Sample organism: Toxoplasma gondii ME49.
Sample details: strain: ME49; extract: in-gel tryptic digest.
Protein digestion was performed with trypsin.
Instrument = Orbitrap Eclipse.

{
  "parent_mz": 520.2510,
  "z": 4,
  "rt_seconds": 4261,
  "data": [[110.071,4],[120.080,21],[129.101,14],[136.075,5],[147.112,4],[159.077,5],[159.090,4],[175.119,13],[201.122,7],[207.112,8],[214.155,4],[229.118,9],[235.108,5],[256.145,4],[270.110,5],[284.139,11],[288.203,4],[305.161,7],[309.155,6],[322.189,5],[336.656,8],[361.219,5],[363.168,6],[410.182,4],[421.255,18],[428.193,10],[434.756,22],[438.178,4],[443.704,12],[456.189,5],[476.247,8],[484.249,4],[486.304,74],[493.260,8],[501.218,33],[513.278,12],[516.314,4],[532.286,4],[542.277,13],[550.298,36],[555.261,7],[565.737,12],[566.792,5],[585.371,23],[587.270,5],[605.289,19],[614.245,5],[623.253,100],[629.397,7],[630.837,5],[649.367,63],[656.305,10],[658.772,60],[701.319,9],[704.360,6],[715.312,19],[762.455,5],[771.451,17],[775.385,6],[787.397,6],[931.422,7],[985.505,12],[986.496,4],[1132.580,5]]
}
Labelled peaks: y1 +R (175.119) | y2 +F (322.189) | y3 +V (421.255) | y4 +E (550.298) | y5 +V (649.367) | y6 +I (762.455) | b5++ (336.656) | b7++ +VD (443.704) | b8++ +D (501.218) | b9++ +E (565.737) | b10++ +D (623.253) | b11++ +A (658.772) | b12++ +I (715.312) | y2-NH3 (305.161) | y4-H2O (532.286) | b10-H2O++ (614.245) | int VE-CO (201.122) | int VE (229.118) | F immonium (120.080)
ID: RRDEDVDDEDAIVEVFR
How sure: 99%
Chemical formula: C86H136N26O34
Calculated mass: 2076.9712 Da
Mass error: +1.8 ppm
Bond coverage: 11 of 16
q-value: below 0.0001
Species: Toxoplasma gondii
Neutral mass: 2076.975 Da
Residues the ladder does not order: R1-D5, V6-D7
Likely interfering peptide: SFQLPPNAVEDSVR/3 at m/z 520.27, with b2 (235.108) | y3 (361.219) | b3 (363.168) | b4 (476.247) | y5 (605.289) | y6 (704.360) | y9 (986.496)